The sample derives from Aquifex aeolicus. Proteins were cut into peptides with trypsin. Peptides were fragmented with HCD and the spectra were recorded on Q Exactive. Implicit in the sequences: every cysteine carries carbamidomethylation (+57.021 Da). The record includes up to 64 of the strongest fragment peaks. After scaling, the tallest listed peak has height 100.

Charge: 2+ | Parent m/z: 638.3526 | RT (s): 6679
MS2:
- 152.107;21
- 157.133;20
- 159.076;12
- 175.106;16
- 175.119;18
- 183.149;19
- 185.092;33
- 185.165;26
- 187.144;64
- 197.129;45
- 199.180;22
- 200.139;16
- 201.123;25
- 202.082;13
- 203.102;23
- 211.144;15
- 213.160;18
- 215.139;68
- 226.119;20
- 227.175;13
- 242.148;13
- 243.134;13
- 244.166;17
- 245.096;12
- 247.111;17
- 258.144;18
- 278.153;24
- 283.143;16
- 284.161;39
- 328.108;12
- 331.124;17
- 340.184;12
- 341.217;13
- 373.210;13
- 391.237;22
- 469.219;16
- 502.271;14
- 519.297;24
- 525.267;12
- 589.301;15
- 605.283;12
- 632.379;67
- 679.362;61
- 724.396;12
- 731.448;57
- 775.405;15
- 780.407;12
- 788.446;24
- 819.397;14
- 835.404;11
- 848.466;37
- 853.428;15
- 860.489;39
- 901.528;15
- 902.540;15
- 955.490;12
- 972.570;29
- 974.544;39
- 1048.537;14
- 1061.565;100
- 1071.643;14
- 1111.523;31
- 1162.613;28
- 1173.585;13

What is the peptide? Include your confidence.
1) LTSNEVIQLMK, 0.99

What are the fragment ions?
278.153 is y2, 391.237 is y3, 519.297 is y4, 632.379 is y5, 731.448 is y6, 860.489 is y7, 1061.565 is y9, 1162.613 is y10, 215.139 is b2, 502.271 is y4-NH3, 197.129 is b2-H2O, 284.161 is b3-H2O, 187.144 is a2, 185.165 is int. VI-CO, 202.082 is int. SN, 213.160 is int. VI, 242.148 is int. IQ, 331.124 is int. SNE, 341.217 is int. VIQ

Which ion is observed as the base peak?
The ion observed at m/z 1061.565 is y9. It represents the last 9 residues (SNEVIQLMK), charge 1+.

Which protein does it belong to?
Probable 6-oxopurine nucleoside phosphorylase (aq_568, O66839), residues 233 to 243.

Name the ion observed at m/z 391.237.
The annotation at m/z 391.237 is y3, which stands for the last 3 residues (LMK), charge 1+.